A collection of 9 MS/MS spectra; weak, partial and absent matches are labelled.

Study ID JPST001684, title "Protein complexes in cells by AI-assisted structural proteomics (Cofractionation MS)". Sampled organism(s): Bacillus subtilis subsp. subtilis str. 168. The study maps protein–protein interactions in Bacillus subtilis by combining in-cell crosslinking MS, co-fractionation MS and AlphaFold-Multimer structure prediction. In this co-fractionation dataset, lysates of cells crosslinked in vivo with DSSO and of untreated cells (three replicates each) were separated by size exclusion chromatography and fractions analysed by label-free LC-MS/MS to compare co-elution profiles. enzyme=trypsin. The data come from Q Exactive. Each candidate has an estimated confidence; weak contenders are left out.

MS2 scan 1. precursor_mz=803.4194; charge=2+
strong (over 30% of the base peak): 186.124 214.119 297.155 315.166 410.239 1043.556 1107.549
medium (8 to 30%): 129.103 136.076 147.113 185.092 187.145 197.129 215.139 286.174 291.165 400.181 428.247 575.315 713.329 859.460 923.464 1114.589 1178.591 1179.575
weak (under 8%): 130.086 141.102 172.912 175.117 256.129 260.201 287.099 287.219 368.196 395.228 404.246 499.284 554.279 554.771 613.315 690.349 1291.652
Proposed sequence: unknown

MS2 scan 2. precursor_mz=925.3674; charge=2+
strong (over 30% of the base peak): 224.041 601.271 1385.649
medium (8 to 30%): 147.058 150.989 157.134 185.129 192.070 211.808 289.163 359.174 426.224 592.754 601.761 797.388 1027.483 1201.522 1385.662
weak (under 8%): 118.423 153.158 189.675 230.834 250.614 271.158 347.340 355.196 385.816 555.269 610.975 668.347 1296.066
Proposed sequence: no reliable match

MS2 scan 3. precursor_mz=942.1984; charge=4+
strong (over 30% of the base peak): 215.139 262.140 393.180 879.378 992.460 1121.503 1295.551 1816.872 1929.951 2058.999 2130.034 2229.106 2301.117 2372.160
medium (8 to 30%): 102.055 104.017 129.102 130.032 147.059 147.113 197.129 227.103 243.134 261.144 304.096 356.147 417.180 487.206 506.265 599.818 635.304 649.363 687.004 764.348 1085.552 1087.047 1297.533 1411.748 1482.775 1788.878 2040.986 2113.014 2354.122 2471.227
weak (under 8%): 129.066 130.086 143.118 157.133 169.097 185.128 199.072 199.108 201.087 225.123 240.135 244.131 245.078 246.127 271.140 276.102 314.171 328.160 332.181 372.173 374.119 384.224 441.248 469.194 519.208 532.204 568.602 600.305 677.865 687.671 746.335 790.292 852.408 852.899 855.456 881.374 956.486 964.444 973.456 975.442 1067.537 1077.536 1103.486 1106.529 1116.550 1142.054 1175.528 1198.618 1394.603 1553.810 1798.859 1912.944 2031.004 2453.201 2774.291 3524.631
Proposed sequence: EIPEEYKEQAEELRNSLIEAVC[+71.0371]ELDEELMDK
Probability: 90%
Next best: none
From protein: Elongation factor G (fusA, P80868)
Peak identities: 102.06 (a(1)), 129.10 (y(1)-H2O), 130.09 (y(1)-NH3), 147.11 (y(1)), 199.11 (internal-PE-CO), 201.09 (internal-AE), 215.14 (a(2)), 225.12 (b(2)-H2O), 227.10 (internal-PE), 243.13 (b(2)), 244.13 (y(2)-H2O), 245.08 (internal-DE), 262.14 (y(2)), 276.10 (internal-C[+71.0371]E-CO), 304.10 (internal-C[+71.0371]E), 314.17 (internal-IEA), 356.15 (internal-PEE), 374.12 (internal-DEE), 393.18 (y(3)), 417.18 (internal-C[+71.0371]EL), 487.21 (internal-ELDE), 506.27 (y(4)), 519.21 (internal-PEEY), 532.20 (internal-C[+71.0371]ELD), 635.30 (y(5)), 687.00 (b(17)+++), 746.34 (y(6)-H2O), 764.35 (y(6)), 879.38 (y(7)), 973.46 (b(16)++), 975.44 (y(8)-NH3), 992.46 (y(8)), 1077.54 (b(18)-H2O++), 1103.49 (y(9)-H2O), 1121.50 (y(9)), 1142.05 (b(19)-H2O++), 1295.55 (y(10)), 2031.00 (a(17)), 2040.99 (b(17)-H2O), 2059.00 (b(17)), 2301.12 (b(19)), 2372.16 (b(20)), 2453.20 (b(21)-H2O), 2471.23 (b(21))

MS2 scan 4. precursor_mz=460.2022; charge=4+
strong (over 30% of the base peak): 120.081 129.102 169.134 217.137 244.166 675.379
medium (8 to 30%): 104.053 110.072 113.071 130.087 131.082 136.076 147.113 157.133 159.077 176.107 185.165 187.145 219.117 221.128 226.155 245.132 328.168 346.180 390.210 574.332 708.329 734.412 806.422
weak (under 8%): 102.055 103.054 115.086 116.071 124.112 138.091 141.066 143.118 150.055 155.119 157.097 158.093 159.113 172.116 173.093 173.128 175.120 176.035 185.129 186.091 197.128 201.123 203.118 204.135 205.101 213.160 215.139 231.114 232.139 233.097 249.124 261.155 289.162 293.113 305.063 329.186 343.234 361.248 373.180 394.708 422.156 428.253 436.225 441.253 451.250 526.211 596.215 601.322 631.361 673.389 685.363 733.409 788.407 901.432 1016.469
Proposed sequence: GTFTM[+15.9949]HMDHYEEVPK
Probability: 50%
Next best: GTFTMHM[+15.9949]DHYEEVPK 45%
The site of the modification is ambiguous.
From protein: Elongation factor G (fusA, P80868)
Peak identities, assuming the first: 102.06 (E immonium), 104.05 (M immonium), 110.07 (H immonium), 120.08 (F immonium), 129.10 (y(1)-H2O), 130.09 (y(1)-NH3), 131.08 (a(2)), 136.08 (Y immonium), 141.07 (b(2)-H2O), 147.11 (y(1)), 159.08 (b(2)), 226.16 (y(2)-H2O), 244.17 (y(2)), 343.23 (y(3)), 422.16 (internal-YEE), 601.32 (y(5)), 1016.47 (y(8))

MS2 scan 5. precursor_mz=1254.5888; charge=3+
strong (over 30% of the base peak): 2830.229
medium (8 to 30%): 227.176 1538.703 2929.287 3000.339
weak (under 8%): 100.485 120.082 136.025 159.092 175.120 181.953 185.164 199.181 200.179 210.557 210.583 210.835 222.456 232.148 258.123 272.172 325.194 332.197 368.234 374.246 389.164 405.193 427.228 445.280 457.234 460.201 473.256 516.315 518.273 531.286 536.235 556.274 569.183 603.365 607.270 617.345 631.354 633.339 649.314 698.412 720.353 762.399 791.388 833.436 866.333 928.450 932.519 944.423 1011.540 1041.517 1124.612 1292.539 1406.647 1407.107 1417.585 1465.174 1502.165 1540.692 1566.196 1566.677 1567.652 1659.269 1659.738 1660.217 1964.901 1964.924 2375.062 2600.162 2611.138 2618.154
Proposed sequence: ILFAWMAVPDQDEGSHPTIDC[+71.0371]HWIHC[+71.0371]MTLPR
Probability: 90%
Next best: none
From protein: Sucrose-6-phosphate hydrolase (sacA, P07819)
Peak identities: 120.08 (F immonium), 159.09 (W immonium), 175.12 (y(1)), 199.18 (a(2)), 227.18 (b(2)), 258.12 (internal-AW), 272.17 (y(2)), 332.20 (internal-LFA), 368.23 (y(3)-NH3), 374.25 (b(3)), 389.16 (internal-AWM), 405.19 (internal-FAW), 445.28 (b(4)), 460.20 (internal-AWMA), 518.27 (internal-LFAW), 536.24 (internal-FAWM), 603.37 (a(5)), 617.35 (y(5)), 631.35 (b(5)), 762.40 (b(6)), 791.39 (y(6)), 833.44 (b(7)), 928.45 (y(7)), 932.52 (b(8)), 1011.54 (b(9)-H2O), 1041.52 (y(8)), 1406.65 (y(23)-H2O++), 1407.11 (y(23)-NH3++), 1465.17 (y(24)++), 1538.70 (y(11)), 1566.20 (y(26)++), 1659.27 (y(27)++), 1964.92 (y(15)), 2375.06 (y(19)), 2600.16 (y(21)-H2O), 2618.15 (y(21)), 2830.23 (y(23)), 2929.29 (y(24)), 3000.34 (y(25))

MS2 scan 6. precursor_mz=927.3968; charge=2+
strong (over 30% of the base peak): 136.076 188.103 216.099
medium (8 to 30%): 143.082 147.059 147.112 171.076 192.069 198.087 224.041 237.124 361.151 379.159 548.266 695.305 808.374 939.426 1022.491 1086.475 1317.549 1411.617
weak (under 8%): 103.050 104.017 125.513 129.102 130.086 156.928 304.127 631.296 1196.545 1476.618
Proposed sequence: NTYGTGC[+71.0371]FMLM[+15.9949]NTGEK
Probability: 90%
Next best: none
From protein: Glycerol kinase (glpK, P18157)
Peak identities: 129.10 (y(1)-H2O), 130.09 (y(1)-NH3), 136.08 (Y immonium), 147.11 (y(1)), 188.10 (a(2)), 198.09 (b(2)-H2O), 216.10 (b(2)), 361.15 (b(3)-H2O), 379.16 (b(3)), 548.27 (y(5)), 695.31 (y(6)), 808.37 (y(7)), 939.43 (y(8)), 1022.49 (y(9)-CH4SO), 1086.48 (y(9)), 1196.55 (y(10)-CH4SO), 1317.55 (y(11))

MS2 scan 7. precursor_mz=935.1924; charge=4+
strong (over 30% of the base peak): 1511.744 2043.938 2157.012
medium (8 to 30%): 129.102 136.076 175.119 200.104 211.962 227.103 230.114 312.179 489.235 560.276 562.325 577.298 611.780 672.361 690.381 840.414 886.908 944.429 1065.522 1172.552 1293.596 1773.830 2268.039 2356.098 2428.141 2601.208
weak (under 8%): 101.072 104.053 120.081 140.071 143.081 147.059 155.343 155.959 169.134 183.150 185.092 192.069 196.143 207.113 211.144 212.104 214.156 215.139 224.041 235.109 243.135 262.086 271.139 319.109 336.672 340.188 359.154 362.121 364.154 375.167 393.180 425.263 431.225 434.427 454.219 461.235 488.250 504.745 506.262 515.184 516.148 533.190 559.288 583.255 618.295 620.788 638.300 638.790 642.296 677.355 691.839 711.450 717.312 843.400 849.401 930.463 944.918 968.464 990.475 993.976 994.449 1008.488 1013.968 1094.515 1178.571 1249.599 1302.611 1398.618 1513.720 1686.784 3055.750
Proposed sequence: QTYIALGNM[+15.9949]MTAAAQIGVDSC[+71.0371]PIEGFQYDHIHR
Probability: 90%
Next best: none
From protein: Putative NAD(P)H nitroreductase YfkO (yfkO, O34475)
Peak identities: 101.07 (a(1)), 104.05 (M immonium), 120.08 (F immonium), 136.08 (Y immonium), 143.08 (internal-AA), 175.12 (y(1)), 183.15 (internal-PI-CO), 200.10 (internal-AQ), 211.14 (internal-PI), 212.10 (b(2)-H2O), 215.14 (internal-IE-CO), 230.11 (b(2)), 243.14 (internal-IE), 262.09 (internal-NM[+15.9949]), 271.14 (internal-AAQ), 312.18 (y(2)), 319.11 (internal-GNM[+15.9949]), 340.19 (internal-PIE), 359.15 (internal-GVDS), 375.17 (b(3)-H2O), 393.18 (b(3)), 425.26 (y(3)), 488.25 (b(4)-H2O), 489.24 (b(4)-NH3), 506.26 (b(4)), 559.29 (b(5)-H2O), 560.28 (b(5)-NH3), 562.33 (y(4)), 577.30 (b(5)), 642.30 (y(10)-H2O++), 677.36 (y(5)), 690.38 (b(6)), 840.41 (y(6)), 843.40 (y(13)++), 886.91 (y(14)++), 944.43 (y(15)++), 968.46 (y(7)), 990.48 (b(9)-H2O), 993.98 (y(16)++), 1008.49 (b(9)), 1013.97 (y(17)-NH3++), 1172.55 (y(9)), 1178.57 (y(20)++), 1249.60 (y(22)++), 1293.60 (b(12)-H2O), 1511.74 (y(12)), 1773.83 (b(32)-NH3++), 2043.94 (y(17)), 2157.01 (y(18)), 2268.04 (y(19)-NH3), 2356.10 (y(20))

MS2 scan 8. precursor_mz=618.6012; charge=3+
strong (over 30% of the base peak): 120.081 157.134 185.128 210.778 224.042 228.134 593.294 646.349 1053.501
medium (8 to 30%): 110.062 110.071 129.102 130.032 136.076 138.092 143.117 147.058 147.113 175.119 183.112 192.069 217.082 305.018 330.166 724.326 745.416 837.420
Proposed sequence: LNVPGM[+15.9949]TEC[+71.0371]PSC[+71.0371]GEMK
Probability: 30%
Next best: LNVPGMTEC[+71.0371]PSC[+71.0371]GEM[+15.9949]K 25%
The site of the modification is ambiguous.
Peak identities, assuming the first: 129.10 (y(1)-H2O), 147.11 (y(1)), 228.13 (b(2))

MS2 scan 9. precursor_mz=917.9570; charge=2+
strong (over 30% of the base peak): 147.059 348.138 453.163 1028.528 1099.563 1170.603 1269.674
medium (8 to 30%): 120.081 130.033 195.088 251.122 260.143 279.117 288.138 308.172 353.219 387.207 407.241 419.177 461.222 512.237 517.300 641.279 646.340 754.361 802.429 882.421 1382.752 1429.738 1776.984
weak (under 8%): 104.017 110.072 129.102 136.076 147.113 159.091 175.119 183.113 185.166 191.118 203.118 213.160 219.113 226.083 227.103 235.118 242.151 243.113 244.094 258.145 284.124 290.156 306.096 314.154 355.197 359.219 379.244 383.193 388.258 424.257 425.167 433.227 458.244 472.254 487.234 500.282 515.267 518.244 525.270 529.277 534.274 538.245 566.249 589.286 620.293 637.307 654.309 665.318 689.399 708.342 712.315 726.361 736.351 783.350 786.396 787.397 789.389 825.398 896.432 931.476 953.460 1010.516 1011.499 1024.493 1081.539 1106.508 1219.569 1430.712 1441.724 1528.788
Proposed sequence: FMC[+71.0371]LVAAPEGVEELQK
Probability: 90%
Next best: none
From protein: Uracil phosphoribosyltransferase (upp, P39149)
Peak identities: 120.08 (F immonium), 129.10 (y(1)-H2O), 147.11 (y(1)), 185.17 (internal-LV-CO), 213.16 (internal-LV), 227.10 (internal-PE), 242.15 (internal-LQ), 251.12 (a(2)), 258.15 (y(2)-NH3), 260.14 (internal-C[+71.0371]L-CO), 279.12 (b(2)), 284.12 (internal-PEG), 288.14 (internal-C[+71.0371]L), 306.10 (internal-MC[+71.0371]), 383.19 (internal-PEGV), 387.21 (internal-C[+71.0371]LV), 388.26 (y(3)), 419.18 (internal-MC[+71.0371]L), 425.17 (a(3)), 453.16 (b(3)), 458.24 (internal-C[+71.0371]LVA), 512.24 (internal-PEGVE), 517.30 (y(4)), 518.24 (internal-MC[+71.0371]LV), 566.25 (b(4)), 641.28 (internal-PEGVEE), 646.34 (y(5)), 665.32 (b(5)), 736.35 (b(6)), 789.39 (b(7)-H2O), 802.43 (y(7)), 931.48 (y(8)), 1010.52 (y(9)-H2O), 1011.50 (y(9)-NH3), 1028.53 (y(9)), 1099.56 (y(10)), 1170.60 (y(11)), 1269.67 (y(12)), 1382.75 (y(13))